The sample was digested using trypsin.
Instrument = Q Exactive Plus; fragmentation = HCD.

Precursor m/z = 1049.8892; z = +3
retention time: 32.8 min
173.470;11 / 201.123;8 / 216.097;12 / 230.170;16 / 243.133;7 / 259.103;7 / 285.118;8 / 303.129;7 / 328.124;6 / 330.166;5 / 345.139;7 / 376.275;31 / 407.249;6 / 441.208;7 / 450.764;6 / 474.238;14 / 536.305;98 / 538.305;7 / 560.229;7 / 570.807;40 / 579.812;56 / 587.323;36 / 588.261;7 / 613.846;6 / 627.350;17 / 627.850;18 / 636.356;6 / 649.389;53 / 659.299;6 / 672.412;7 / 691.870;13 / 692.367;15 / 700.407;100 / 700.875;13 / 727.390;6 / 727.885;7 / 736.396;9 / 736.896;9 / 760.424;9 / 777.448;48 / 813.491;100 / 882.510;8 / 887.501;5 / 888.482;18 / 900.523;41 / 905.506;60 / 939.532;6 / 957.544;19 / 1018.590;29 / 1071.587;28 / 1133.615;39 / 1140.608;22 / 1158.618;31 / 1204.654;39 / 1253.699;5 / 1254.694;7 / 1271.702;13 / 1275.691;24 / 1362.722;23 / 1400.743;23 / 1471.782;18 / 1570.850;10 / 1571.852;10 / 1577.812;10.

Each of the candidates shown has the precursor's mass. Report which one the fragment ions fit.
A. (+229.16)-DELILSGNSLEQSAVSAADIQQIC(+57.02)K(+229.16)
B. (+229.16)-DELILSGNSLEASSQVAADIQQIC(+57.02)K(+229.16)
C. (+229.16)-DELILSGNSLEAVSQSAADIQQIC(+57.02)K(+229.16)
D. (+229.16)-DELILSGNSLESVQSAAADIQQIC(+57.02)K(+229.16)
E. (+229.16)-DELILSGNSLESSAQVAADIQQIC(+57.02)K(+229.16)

(+229.16)-DELILSGNSLEAVSQSAADIQQIC(+57.02)K(+229.16), candidate C. Matching b and y ions: 20 for A, 20 for B, 23 for C, 19 for D and 19 for E.

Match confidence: secure
Explained peaks: 376.28 [y1 +K(+229.16)], 536.31 [y2 +C(+57.02)], 649.39 [y3 +I], 777.45 [y4 +Q], 905.51 [y5 +Q], 1018.59 [y6 +I], 1133.62 [y7 +D], 1204.65 [y8 +A], 1275.69 [y9 +A], 1362.72 [y10 +S], 1577.81 [y12 +SQ], 474.24 [b2 +(+229.16)-DE], 587.32 [b3 +L], 700.41 [b4 +I], 813.49 [b5 +L], 900.52 [b6 +S], 957.54 [b7 +G], 1071.59 [b8 +N], 1158.62 [b9 +S], 1271.70 [b10 +L], 1400.74 [b11 +E], 1471.78 [b12 +A], 1570.85 [b13 +V], 760.42 [y4-NH3], 888.48 [y5-NH3], 882.51 [b6-H2O], 939.53 [b7-H2O], 1140.61 [b9-H2O], 1253.70 [b10-H2O], 672.41 [a4], 201.12 [int(LS)], 216.10 [int(SQ)], 243.13 [int(EL)], 259.10 [int(SGN)], 285.12 [int(SQS-H2O)], 303.13 [int(SQS)], 330.17 [int(SLE)], 345.14 [int(SAAD)], 230.17 [tag ion], 1254.69 [b10-H2O 13C], 1571.85 [b13 13C]